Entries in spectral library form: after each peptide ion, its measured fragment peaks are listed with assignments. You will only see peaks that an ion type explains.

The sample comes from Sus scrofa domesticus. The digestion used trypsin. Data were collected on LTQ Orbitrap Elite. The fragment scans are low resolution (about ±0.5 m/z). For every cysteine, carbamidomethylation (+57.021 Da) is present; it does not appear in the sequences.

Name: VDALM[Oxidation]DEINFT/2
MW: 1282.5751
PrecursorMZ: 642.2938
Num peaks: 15
267.13 6 y2
286.13 4 b3
494.32 6 y4
546.35 13 b5
605.25 4 y5-H2O
623.14 11 y5
633.18 100 p-H2O++
661.27 10 b6
790.29 16 b7
885.42 9 y7 or b8-H2O
903.41 29 b8
1017.41 37 b9
1018.36 5 b9 isotope
1164.55 10 b10
1165.45 4 b10 isotope
Conf.: very strong, 99%

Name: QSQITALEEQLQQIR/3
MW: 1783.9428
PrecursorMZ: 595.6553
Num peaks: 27
175.19 8 y1
288.21 28 y2
327.21 7 b3-NH3
372.04 10 b7++
416.31 29 y3
440.27 9 b4-NH3
457.40 21 b4
544.34 69 y4
545.34 20 y4 isotope
612.39 14 b6-NH3 or b11-H2O++
614.33 10 y10++
621.52 24 b11++
629.47 15 b6
657.50 28 y5
658.51 9 y5 isotope
685.59 10 b12++
740.57 13 b13-H2O++
742.49 31 b7
749.62 57 b13++
785.58 19 y6
786.55 11 y6 isotope
806.16 100 b14++
853.51 7 b8-H2O
871.55 31 b8
872.60 7 b8 isotope
914.61 11 y7
1128.72 11 b10
Conf.: very strong, 99%

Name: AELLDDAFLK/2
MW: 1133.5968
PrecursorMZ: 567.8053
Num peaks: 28
173.06 8 a2
201.06 28 b2
260.33 6 y2
314.13 42 b3
399.38 9 a4
407.39 7 y3
409.34 5 b4-H2O
427.33 18 b4
428.47 5 b4 isotope
467.92 56 y8++
478.31 6 y4
523.46 8 y9-H2O++
532.54 10 y9++
542.26 10 b5
558.48 45 p-H2O++
593.32 12 y5
594.49 4 y5 isotope
657.24 4 b6
708.43 100 y6
709.43 30 y6 isotope
728.50 10 b7
803.50 5 y7-H2O
821.53 87 y7
822.59 23 y7 isotope
875.54 7 b8
934.64 89 y8
935.61 39 y8 isotope
988.62 7 b9
Conf.: very strong, 99%

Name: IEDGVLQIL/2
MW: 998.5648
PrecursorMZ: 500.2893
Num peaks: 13
245.21 12 y2
355.26 7 y3-H2O
356.33 2 y3-H2O isotope
373.24 16 y3
486.26 100 y4
487.25 5 y4 isotope
491.23 19 p-H2O++
514.25 53 b5
515.26 5 b5 isotope
627.34 28 b6
755.40 40 b7
756.45 7 b7 isotope
868.64 40 b8
Conf.: very strong, 98%